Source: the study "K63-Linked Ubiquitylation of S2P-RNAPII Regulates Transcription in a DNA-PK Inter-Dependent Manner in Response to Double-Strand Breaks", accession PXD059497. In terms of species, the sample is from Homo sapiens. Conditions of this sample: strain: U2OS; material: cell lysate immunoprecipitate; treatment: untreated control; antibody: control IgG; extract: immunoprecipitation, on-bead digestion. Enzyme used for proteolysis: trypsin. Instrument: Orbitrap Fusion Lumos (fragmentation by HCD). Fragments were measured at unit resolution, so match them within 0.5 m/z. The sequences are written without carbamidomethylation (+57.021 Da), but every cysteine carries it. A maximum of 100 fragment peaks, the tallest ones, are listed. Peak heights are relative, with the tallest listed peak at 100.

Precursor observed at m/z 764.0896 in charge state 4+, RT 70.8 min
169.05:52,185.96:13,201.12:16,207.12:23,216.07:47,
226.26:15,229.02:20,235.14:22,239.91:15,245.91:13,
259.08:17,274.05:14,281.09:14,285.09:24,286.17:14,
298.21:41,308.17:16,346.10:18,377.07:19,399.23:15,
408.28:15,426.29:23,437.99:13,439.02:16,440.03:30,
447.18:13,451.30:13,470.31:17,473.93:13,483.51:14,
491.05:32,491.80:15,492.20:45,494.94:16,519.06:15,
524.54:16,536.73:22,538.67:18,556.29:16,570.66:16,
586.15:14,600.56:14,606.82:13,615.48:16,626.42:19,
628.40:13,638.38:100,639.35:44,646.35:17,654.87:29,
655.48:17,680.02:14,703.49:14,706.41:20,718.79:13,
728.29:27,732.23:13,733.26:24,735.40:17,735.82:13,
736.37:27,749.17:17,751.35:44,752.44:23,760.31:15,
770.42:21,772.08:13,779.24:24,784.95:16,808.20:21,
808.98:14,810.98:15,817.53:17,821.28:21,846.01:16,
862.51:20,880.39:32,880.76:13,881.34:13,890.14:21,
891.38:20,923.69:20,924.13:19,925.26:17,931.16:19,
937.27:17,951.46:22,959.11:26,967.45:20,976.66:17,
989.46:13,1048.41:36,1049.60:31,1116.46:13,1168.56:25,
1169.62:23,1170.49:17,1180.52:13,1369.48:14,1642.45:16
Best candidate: WDHESVCKYYLCGFCPAELFTNTR 0.99
Mods: only the fixed ones; Molecular formula: C136H193N35O40S3; Calculated mass: 3052.3306 Da; Precursor mass error: -0.4 ppm; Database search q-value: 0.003; Source protein: Luc7-like protein 3 (LUC7L3, O95232); Protein positions: 29-52; Organism: Homo sapiens
Ion assignments:
ion	m/z
y2-NH3	259.08
a2	274.05
b3	439.02
y4	491.05
y5	638.38
y5 13C	639.35
y6	751.35
y6 13C	752.44
b12^2	821.28
y7	880.39
b14^2	923.69
y8	951.46
y9	1048.41